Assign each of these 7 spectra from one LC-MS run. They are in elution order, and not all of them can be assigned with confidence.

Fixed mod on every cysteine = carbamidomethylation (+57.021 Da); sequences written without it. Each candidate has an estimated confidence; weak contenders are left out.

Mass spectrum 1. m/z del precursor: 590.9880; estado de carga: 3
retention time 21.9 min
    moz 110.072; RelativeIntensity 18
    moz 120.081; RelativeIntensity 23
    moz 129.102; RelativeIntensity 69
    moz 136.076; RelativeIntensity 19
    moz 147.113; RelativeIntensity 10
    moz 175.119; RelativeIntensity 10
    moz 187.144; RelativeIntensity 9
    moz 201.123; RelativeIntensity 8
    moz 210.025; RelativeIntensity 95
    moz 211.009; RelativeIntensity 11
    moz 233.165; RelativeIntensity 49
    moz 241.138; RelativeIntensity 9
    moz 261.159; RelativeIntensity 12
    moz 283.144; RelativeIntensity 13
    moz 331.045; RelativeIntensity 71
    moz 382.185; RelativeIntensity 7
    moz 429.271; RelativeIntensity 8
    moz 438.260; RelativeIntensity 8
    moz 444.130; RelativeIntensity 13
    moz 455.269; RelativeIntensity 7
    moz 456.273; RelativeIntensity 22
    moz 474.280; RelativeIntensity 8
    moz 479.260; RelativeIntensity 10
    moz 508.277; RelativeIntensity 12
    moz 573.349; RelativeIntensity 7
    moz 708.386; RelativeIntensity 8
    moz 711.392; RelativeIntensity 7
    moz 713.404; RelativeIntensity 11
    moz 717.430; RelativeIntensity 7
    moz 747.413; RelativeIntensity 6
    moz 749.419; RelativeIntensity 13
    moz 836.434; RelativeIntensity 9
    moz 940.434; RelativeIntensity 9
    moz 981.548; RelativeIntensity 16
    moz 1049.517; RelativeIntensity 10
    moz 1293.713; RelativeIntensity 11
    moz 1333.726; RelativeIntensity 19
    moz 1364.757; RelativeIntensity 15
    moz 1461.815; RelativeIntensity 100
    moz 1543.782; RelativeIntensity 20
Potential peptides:
1. KVPFHLTNGPATPYTK (likely)
Peaks accounted for:
ion	m/z
y1	147.11
y4	508.28
y10	1049.52
y14	1543.78
y1-H2O	129.10
b4-NH3	455.27
H immonium	110.07
F immonium	120.08
Y immonium	136.08

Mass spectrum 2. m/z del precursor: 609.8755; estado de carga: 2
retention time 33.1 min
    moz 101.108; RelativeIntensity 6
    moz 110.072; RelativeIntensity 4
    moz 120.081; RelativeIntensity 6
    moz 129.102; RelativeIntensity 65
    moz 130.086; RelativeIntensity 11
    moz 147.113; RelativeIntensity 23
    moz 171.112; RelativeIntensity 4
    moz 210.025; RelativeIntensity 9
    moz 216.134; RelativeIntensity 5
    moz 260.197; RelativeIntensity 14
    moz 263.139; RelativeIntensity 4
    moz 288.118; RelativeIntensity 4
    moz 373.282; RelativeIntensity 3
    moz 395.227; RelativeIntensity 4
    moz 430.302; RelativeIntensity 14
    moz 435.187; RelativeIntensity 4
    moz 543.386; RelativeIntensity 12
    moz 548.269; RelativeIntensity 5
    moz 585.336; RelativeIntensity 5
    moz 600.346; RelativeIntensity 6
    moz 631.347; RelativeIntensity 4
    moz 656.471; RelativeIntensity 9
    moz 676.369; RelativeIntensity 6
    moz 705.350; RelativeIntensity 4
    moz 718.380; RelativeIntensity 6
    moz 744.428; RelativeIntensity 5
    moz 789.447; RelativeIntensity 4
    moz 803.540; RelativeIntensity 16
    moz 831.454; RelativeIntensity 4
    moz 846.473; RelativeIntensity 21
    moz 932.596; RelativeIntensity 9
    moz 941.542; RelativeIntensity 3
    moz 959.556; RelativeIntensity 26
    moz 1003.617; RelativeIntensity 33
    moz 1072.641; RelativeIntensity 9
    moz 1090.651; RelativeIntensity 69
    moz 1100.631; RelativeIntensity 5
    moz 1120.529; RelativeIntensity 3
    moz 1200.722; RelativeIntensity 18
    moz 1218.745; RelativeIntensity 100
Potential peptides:
1. KSAEFILGLLK (confident)
Elemental formula: C58H99N13O15
Monoisotopic mass: 1217.7384 Da
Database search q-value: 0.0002
Protein: Ribosomal protein L22, putative (ACA1_267880, L8H2L6)
Location: 89-99
Stretches of unproven order: A3-E4
Peaks accounted for:
ion	m/z
y1	147.11
y2	260.20
y3	373.28
y4	430.30
y5	543.39
y6	656.47
y7	803.54
y9	1003.62
y10	1090.65
b2	216.13
b6	676.37
b7	789.45
b7++	395.23
b8	846.47
b9	959.56
b10	1072.64
y1-H2O	129.10
y1-NH3	130.09
b9-H2O	941.54
a1	101.11
parent	1218.75
int(LG)	171.11
int(SAE)	288.12
int(SAEF)	435.19
F immonium	120.08

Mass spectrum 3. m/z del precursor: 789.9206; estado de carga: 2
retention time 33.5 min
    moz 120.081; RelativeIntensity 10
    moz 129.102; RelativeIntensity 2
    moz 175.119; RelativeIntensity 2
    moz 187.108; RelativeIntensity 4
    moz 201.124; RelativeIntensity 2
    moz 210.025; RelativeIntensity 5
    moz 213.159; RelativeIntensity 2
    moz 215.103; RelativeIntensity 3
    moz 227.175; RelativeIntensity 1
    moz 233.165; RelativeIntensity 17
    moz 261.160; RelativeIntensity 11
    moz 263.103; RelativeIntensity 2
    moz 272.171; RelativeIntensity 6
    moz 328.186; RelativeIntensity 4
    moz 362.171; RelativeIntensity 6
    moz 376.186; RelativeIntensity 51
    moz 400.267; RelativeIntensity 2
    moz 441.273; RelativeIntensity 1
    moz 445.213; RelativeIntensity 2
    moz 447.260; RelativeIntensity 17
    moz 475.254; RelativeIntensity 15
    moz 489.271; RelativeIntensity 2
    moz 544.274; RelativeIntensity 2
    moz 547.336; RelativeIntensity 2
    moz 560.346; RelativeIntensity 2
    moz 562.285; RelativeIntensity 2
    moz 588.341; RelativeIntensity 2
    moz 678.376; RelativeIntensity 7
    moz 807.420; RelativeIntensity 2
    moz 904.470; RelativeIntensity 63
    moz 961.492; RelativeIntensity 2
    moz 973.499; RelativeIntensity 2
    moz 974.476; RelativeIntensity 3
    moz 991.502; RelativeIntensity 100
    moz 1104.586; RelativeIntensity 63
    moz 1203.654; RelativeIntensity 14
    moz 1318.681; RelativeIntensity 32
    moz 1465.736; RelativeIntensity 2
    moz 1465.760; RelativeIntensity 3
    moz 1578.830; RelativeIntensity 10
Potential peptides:
1. LFDVISPEMFKPR (confident)
Elemental formula: C74H115N17O19S
Monoisotopic mass: 1577.8276 Da
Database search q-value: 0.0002
Protein: Oxidoreductase, zincbinding dehydrogenase superfamily protein (ACA1_315630, L8GYF9)
Location: 105-117
Stretches of unproven order: none
Peaks accounted for:
ion	m/z
y1	175.12
y2	272.17
y3	400.27
y4	547.34
y5	678.38
y6	807.42
y7	904.47
y8	991.50
y9	1104.59
y10	1203.65
y11	1318.68
y12	1465.76
b2	261.16
b3	376.19
b4	475.25
b5	588.34
y8-H2O	973.50
y8-NH3	974.48
a2	233.17
a4	447.26
a5	560.35
parent	1578.83
int(DV-CO)	187.11
int(IS)	201.12
int(VI)	213.16
int(DV)	215.10
int(FD)	263.10
int(DVI)	328.19
int(FDV)	362.17
F immonium	120.08

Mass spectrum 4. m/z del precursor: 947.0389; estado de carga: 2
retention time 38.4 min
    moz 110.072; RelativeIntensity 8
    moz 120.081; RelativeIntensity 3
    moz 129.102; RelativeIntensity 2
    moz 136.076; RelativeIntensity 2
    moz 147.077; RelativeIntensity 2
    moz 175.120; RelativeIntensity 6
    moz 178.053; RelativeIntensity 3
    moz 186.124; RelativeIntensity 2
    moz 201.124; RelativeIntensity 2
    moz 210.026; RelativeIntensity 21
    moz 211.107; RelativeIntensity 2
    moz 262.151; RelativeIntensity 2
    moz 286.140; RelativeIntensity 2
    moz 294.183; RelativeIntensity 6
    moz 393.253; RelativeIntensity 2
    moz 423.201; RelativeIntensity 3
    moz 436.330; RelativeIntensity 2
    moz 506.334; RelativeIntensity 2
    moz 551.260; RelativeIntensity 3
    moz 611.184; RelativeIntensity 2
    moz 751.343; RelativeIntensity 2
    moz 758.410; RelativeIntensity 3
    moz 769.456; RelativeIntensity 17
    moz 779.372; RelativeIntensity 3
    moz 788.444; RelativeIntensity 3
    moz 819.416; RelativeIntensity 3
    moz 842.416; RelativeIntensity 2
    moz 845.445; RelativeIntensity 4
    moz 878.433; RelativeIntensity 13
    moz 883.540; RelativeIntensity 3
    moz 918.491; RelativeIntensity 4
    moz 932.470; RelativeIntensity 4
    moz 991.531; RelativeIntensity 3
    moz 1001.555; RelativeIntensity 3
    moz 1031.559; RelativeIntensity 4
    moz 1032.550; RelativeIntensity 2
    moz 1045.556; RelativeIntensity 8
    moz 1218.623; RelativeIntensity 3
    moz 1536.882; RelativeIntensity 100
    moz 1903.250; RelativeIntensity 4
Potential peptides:
1. EVGAPPVVLLVDTGLTNAK (possible)
Peaks accounted for:
ion	m/z
y8	819.42
y9	918.49
y10	1031.56
y15	1536.88
b3	286.14
y1-H2O	129.10
b2-H2O	211.11
a2	201.12
int(PPVVL)	506.33

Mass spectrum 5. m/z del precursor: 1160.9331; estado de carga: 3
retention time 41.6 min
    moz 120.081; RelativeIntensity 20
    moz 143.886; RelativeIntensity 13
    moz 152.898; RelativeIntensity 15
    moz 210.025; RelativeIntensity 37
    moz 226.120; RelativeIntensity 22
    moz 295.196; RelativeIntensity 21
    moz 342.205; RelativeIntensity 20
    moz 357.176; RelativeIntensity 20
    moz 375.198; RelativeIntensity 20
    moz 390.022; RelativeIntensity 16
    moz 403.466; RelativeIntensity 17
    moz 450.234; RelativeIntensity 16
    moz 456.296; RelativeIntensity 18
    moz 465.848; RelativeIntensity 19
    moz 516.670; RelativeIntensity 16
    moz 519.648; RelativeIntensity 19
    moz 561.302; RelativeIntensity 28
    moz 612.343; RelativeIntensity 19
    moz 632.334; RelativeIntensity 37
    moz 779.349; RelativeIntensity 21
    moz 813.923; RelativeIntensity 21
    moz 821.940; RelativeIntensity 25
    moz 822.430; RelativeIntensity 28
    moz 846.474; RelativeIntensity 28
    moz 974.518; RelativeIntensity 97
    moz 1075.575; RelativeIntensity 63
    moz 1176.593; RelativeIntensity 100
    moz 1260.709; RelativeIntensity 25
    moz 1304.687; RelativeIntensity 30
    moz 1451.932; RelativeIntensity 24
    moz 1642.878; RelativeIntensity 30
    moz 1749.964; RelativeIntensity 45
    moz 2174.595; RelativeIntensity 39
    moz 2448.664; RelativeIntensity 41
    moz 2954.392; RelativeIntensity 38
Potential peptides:
1. LENVGVSAYDGTLAFLTSPQLQTTGATIASVEAR (probable)
Elemental formula: C152H246N40O53
Monoisotopic mass: 3479.7784 Da
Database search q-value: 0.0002
Protein: Uncharacterized protein (ACA1_292810, L8HJK7)
Location: 422-455
Stretches of unproven order: L1-N3, V4-V6, S7-S18, P19-L21, Q22-T23, G25-A26, T27-I28, S30-V31, E32-R34
Peaks accounted for:
ion	m/z
y3	375.20
y5	561.30
y6	632.33
y8	846.47
y10	974.52
y11	1075.58
y13	1304.69
y16	1642.88
y16++	821.94
b3	357.18
b6	612.34
F immonium	120.08

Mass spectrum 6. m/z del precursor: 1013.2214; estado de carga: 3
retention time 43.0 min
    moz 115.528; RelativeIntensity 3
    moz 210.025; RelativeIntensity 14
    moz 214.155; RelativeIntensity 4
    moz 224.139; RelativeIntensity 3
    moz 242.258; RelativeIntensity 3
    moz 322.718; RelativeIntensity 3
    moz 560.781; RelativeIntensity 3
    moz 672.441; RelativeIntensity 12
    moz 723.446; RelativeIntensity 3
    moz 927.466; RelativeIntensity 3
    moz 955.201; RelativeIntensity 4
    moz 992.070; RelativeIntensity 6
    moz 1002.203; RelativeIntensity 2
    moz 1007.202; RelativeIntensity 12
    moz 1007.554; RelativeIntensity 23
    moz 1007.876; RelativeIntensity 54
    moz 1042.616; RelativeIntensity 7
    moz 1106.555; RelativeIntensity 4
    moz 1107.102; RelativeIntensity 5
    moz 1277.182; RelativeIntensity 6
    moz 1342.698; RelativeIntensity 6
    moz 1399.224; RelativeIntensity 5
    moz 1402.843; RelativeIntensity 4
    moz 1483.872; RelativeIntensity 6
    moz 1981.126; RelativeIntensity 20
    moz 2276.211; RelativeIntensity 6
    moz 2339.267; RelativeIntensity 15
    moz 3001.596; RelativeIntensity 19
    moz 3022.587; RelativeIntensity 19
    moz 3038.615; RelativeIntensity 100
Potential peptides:
1. QLNETIKDDNRVEPVMLAIADGLTLLR (possible)
Peaks accounted for:
ion	m/z
y6	672.44
y10	1042.62
y18	1981.13
y21	2339.27
y23++	1277.18
b2-H2O	224.14
a2	214.16
parent-H2O+++	1007.20
parent-NH3+++	1007.55

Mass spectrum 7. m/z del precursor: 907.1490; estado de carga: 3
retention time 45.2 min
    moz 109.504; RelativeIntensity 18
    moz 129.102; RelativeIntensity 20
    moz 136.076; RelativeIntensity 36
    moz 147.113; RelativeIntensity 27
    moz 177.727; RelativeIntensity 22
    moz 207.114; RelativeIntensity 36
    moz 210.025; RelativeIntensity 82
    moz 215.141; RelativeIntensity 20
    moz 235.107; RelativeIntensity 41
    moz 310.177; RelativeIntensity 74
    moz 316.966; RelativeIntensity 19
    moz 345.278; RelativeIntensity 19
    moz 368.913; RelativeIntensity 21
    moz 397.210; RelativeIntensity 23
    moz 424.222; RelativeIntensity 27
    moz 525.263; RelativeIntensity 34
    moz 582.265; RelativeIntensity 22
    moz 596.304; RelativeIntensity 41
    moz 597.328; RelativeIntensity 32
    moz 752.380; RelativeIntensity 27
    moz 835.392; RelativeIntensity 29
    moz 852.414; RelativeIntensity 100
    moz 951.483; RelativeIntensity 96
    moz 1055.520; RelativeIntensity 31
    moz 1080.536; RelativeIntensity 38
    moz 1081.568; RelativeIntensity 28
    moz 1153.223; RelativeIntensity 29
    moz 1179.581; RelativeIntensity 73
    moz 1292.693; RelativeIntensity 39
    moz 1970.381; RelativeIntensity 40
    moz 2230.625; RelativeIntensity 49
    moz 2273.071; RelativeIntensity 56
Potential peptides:
1. AYPLADNQLSIQLLDLVQQATNYK (probable)
Elemental formula: C122H195N31O39
Monoisotopic mass: 2718.4228 Da
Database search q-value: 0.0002
Protein: Ribosomal protein L7Ae/L30e/S12e/Gadd45 family protein (ACA1_223050, L8GS62)
Location: 9-32
Stretches of unproven order: A1-Y2, P3-L13, D15-L16
Peaks accounted for:
ion	m/z
y1	147.11
y2	310.18
y3	424.22
y4	525.26
y5	596.30
y7	852.41
y8	951.48
y10	1179.58
y11	1292.69
b2	235.11
y1-H2O	129.10
y7-NH3	835.39
b10-H2O	1055.52
a2	207.11
int(PLAD)	397.21
Y immonium	136.08

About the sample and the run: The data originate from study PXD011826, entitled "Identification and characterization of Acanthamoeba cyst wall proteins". Taxonomy: Acanthamoeba castellanii str. Neff. Conditions of this sample: strain: Neff; material: purified mature cyst walls. The sample was digested using trypsin.